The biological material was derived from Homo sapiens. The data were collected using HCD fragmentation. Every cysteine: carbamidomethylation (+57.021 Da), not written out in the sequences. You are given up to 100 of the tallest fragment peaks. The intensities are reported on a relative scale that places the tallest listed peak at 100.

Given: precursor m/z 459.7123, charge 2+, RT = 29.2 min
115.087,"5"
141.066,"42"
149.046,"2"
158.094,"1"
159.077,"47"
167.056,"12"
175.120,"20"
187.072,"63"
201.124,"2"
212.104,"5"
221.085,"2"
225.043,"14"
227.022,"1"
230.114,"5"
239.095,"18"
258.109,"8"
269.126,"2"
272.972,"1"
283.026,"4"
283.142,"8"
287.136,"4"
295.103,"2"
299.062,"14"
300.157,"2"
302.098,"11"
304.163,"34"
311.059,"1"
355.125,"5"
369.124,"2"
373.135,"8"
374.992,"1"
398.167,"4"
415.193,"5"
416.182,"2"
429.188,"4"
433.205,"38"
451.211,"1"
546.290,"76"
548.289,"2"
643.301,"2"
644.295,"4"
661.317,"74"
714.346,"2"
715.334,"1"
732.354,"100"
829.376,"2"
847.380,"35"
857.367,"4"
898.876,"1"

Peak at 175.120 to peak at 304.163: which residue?
A difference of 129.043 is observed; it matches glutamate (E), residue mass 129.043.

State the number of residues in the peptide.
Peptide length = 8 residues.

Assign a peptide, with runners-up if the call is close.
1. ADADLEER: 99%

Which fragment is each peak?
{"y1": 175.12, "y2": 304.16, "y3": 433.21, "y4": 546.29, "y5": 661.32, "y6": 732.35, "y7": 847.38, "b2": 187.07, "b3": 258.11, "b4": 373.14, "y1-NH3": 158.09, "y2-NH3": 287.14, "y3-H2O": 415.19, "y3-NH3": 416.18, "y5-H2O": 643.30, "y5-NH3": 644.30, "y6-H2O": 714.35, "y6-NH3": 715.33, "y7-H2O": 829.38, "b4-H2O": 355.13, "a2": 159.08, "a3": 230.11, "int(ADL)": 300.16, "int(DAD)": 302.10}

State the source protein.
Charged multivesicular body protein 2a (CHMP2A, O43633), residues 208 to 215.

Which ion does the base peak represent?
The peak at m/z 732.354 belongs to y6, i.e. the last 6 residues (ADLEER), charge 1+.

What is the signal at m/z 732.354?
The identity of the m/z 732.354 peak is y6: the last 6 residues (ADLEER), charge 1+.

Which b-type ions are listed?
b2, b3 and b4.